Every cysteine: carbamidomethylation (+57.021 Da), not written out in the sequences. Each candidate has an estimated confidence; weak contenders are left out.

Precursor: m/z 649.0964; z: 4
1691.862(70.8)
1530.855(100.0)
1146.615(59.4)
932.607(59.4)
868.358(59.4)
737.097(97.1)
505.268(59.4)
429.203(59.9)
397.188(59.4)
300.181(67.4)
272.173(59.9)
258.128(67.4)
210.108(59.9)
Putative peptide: TANVFEQICGLQQGDHLALILPR - 60%
Observed mass: 2592.356 Da
Assignments: {"y(14)": 1530.855, "y(2)": 272.173, "y(8)": 932.607}

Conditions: The sample under study is from Mus musculus. Conditions of this sample: material: liver. Digestion of the proteins employed trypsin. MS used: TripleTOF 5600.